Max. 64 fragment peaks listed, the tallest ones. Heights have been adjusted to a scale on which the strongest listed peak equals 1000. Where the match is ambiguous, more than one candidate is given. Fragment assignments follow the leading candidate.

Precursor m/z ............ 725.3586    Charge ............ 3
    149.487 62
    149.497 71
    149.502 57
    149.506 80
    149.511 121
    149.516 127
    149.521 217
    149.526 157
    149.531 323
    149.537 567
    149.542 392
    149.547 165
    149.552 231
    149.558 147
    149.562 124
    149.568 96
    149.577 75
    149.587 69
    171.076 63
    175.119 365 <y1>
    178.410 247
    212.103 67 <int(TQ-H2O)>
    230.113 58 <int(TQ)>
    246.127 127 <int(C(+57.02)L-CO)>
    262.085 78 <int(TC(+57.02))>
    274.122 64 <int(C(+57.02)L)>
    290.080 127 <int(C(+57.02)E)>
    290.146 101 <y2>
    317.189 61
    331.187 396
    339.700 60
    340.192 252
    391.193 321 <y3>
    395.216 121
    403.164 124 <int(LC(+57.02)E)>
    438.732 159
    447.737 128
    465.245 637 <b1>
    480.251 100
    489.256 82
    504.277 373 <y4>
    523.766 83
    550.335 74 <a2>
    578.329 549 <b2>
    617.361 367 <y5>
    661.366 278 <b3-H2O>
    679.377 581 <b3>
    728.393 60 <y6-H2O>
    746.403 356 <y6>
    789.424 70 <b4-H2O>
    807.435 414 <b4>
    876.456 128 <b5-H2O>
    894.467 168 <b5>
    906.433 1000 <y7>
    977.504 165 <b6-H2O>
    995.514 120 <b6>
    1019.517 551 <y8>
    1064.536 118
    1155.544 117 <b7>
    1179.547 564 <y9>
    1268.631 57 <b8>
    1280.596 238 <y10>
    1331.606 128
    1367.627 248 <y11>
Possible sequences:
  (+304.21)-C(+57.02)LTQSTC(+57.02)LC(+57.02)ELLTDR	99%
Modified residues: a TMTpro tag on the N-terminus, carbamidomethylation on C1, carbamidomethylation on C7 and carbamidomethylation on C9
Elemental formula: C82[13C]7H153N23[15N]2O31S3
Theoretical neutral mass: 2173.0502 Da
Error: +1.7 ppm
Intensity explained: 63%
Protein match: FHF complex subunit HOOK interacting protein 2A (FHIP2A, Q5W0V3)
Position in protein: 298-312
Precursor neutral mass: 2173.054 Da

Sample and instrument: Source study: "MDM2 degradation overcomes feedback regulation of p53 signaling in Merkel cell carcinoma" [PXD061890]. Species sampled: Homo sapiens. Proteolysis was carried out with trypsin. MS/MS on Orbitrap Fusion Lumos, fragmentation by HCD.